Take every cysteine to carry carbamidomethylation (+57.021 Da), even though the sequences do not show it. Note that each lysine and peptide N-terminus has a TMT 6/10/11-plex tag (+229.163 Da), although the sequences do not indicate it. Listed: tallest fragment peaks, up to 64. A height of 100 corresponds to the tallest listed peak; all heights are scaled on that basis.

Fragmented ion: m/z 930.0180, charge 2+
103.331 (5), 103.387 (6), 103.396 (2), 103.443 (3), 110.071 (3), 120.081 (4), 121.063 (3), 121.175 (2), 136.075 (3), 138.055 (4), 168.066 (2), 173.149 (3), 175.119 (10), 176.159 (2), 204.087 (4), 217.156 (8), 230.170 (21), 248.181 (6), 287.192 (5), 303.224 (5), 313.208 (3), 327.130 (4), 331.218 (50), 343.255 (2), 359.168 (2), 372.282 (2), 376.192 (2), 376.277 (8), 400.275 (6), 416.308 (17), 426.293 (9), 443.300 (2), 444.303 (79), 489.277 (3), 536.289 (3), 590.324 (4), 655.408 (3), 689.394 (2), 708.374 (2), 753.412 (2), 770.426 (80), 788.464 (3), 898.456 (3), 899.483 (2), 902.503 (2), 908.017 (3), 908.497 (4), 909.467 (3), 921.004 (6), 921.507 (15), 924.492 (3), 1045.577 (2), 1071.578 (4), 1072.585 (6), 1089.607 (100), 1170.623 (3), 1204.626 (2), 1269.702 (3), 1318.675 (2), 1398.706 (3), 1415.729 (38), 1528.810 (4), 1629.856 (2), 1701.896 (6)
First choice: TIPNDPGFVVTLSNR [secure]
Mods: only the fixed ones | Formula: C80[13C]4H136N21[15N]O25 | Monoisotopic mass: 1858.0152 Da | Bond coverage: 12 of 14 | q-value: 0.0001 | Protein: Ubiquitin carboxyl-terminal hydrolase 7 (Usp7, Q4VSI4) | Organism: Rattus norvegicus | Neutral mass: 1858.021 Da
What each peak is:
120.081 → imm F
175.119 → y(1)+
230.170 → cleaved tag
303.224 → a(1)+
327.130 → int(PND)
331.218 → b(1)+
359.168 → y(3)-NH3+
376.192 → y(3)+
416.308 → a(2)+
426.293 → b(2)-H2O+
444.303 → b(2)+
489.277 → y(4)+
590.324 → y(5)+
689.394 → y(6)+
708.374 → y(13)++
770.426 → b(5)+
788.464 → y(7)+
921.004 → p-H2O++
921.507 → p-NH3++
924.492 → b(7)+
1071.578 → b(8)+
1072.585 → y(10)-NH3+
1089.607 → y(10)+
1170.623 → b(9)+
1204.626 → y(11)+
1269.702 → b(10)+
1318.675 → y(12)+
1398.706 → y(13)-NH3+
1415.729 → y(13)+
1528.810 → y(14)+

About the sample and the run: Sample: Rattus norvegicus. Conditions of this sample: material: adenohypophysis; multiplexed conditions: negative control and GnRH (gonadorelin) treated. Enzymatic digestion was performed using trypsin. MS2 spectra: HCD, acquired on Q Exactive HF.